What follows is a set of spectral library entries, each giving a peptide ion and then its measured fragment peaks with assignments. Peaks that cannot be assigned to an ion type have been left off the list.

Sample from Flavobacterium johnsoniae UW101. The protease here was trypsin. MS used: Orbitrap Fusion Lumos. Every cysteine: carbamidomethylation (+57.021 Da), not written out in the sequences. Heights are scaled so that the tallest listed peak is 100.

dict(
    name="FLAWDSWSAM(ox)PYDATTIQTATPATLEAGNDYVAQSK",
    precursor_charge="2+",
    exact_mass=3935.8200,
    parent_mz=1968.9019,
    mz=[159.091,233.164,234.144,258.124,261.159,306.111,332.196,344.191,345.175,362.202,373.149,376.149,433.239,447.189,532.307,633.302,649.276,695.370,702.317,720.334,810.396,906.413,907.420,924.440,975.437,981.458,1052.496,1064.470,1147.515,1163.530,1181.536,1294.624,1395.658,1546.741,1563.753,1564.755,1664.796,1665.803,1947.910],
    rel_int=[17,10,24,13,12,10,15,11,20,18,8,22,100,11,28,12,10,47,12,14,31,13,14,15,9,66,50,10,13,12,42,26,23,16,87,95,24,28,12],
    ann=["imm(W)","a2","y2","internal AW","b2","internal SAM(ox)","b3","y3-H2O","y3-NH3","y3","internal AWD","internal PYD","y4","internal PYDA","y5","b5","internal PYDATT","y6","b6-H2O","b6","y7","b7","y8-NH3","y8","b8-H2O","y9","y10","b9","b10-CH4SO","y11-H2O","y11","y12","y13","y15-NH3","y15","y15 isotope","y16","y16 isotope","y19-NH3"]
)
Chance of being right: 0.99

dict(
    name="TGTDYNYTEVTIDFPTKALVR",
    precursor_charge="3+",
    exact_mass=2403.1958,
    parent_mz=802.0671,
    mz=[159.075,175.118,183.112,199.070,201.122,217.081,231.096,237.123,242.112,247.106,250.117,251.102,256.091,260.122,265.116,274.102,278.112,279.096,312.154,327.201,330.164,357.138,361.148,375.149,379.160,392.754,393.139,394.161,441.175,458.307,466.287,556.201,586.399,610.390,630.866,680.399,687.447,767.475,784.499,795.443,797.310,931.566,1027.391,1046.592,1159.674,1242.710,1260.721,1359.784,1488.829,1589.882,1590.877],
    rel_int=[25,19,5,9,11,10,25,5,6,6,13,13,9,13,8,5,20,9,6,7,20,16,10,17,7,19,8,6,7,15,11,5,12,5,14,5,19,8,100,13,5,95,8,85,39,7,85,21,11,12,13],
    ann=["b2","y1","internal VT-H2O","internal TD-H2O","internal VT","internal TD","internal TE","internal YT-CO","b3-H2O","internal YT-H2O","internal YN-CO","internal DY-CO","internal GTD-H2O","b3","internal YT","internal GTD","internal YN","internal DY","internal TEV-H2O","internal PTK","internal TEV","b4-H2O","internal NYT-H2O","b4","internal NYT","y7 2+","internal DYN","internal YTE","internal YNY","y4","y8 2+","internal DYNY","y5","internal PTKALV","y11 2+","y12 2+","y6","y7-NH3","y7","y14 2+","b7-H2O","y8","b9-H2O","y9","y10","y11-H2O","y11","y12","y13","y14","y14 isotope"]
)
Chance of being right: 0.99

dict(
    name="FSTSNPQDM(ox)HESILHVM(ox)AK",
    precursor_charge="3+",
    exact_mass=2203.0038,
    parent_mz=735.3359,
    mz=[207.112,217.096,218.149,235.106,301.186,318.143,341.144,365.184,400.253,464.251,537.310,601.309,650.396,714.391,754.276,802.397,834.391,850.514,914.505,979.552,1043.551,1263.645],
    rel_int=[100,74,29,52,49,26,67,84,43,39,28,55,23,25,24,97,88,22,39,38,35,24],
    ann=["a2","b2-H2O","y2","b2","y3-CH4SO","b3-H2O","internal PQD","y3","y4-CH4SO","y4","y5-CH4SO","y5","y6-CH4SO","y6","internal PQDM(ox)HE","y14-CH4SO 2+","y14 2+","y8-CH4SO","y8","y9-CH4SO","y9","y11-CH4SO"]
)
Chance of being right: 0.99

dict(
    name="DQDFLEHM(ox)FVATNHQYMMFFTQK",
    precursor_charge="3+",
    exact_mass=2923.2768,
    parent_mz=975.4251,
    mz=[226.081,227.065,230.113,244.092,249.098,257.159,258.144,263.102,266.123,267.107,275.170,279.115,285.100,292.128,295.109,342.091,359.118,376.218,423.168,478.191,489.161,506.186,523.285,531.234,619.268,670.352,748.316,801.389,857.375,885.367,915.391,932.434,968.406,996.929,997.427,1032.411,1062.451,1095.493,1096.493,1115.474,1205.537,1206.527,1214.538,1223.543,1224.551,1278.537,1500.673],
    rel_int=[10,14,19,53,10,32,59,15,10,13,21,10,13,11,11,33,100,49,9,20,11,18,27,10,11,13,11,17,16,30,11,18,16,10,19,13,12,24,27,15,10,18,19,14,16,16,9],
    ann=["b2-H2O","b2-NH3","internal TQ","b2","internal EH-H2O","y2-H2O","y2-NH3","internal DF","internal HQ","internal EH","y2","internal MF","internal HM(ox)","internal QY","internal M(ox)F","b3-NH3","b3","y3","internal QYM","a4","b4-NH3","b4","y4","internal HM(ox)FV","b5","y5","b6","y6","a7","b7","b15 2+","y7","b8-CH4SO","b16 2+","b16 2+ isotope","b8","b17 2+","y8","y8 isotope","b9-CH4SO","y9-H2O","y9-NH3","b10-CH4SO","y9","y9 isotope","b10","b13-CH4SO"]
)
Chance of being right: 0.99

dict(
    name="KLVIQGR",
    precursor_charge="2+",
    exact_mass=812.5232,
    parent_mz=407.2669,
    mz=[101.070,101.106,112.086,157.107,158.091,175.118,185.163,213.158,214.190,224.174,225.158,232.139,242.148,242.185,323.243,324.226,341.216,341.254,343.171,360.197,456.256,473.280,555.320,572.348,668.408,685.431],
    rel_int=[2,5,3,2,5,26,4,4,2,7,5,6,4,4,3,2,3,2,6,11,2,38,2,100,2,70],
    ann=["imm(Q)","a1","imm(R-NH3)","y1-H2O","y1-NH3","y1","internal LV-CO","internal LV","a2","b2-H2O","b2-NH3","y2","internal IQ","b2","b3-H2O","b3-NH3","internal VIQ","b3","y3-NH3","y3","y4-NH3","y4","y5-NH3","y5","y6-NH3","y6"]
)
Chance of being right: 0.99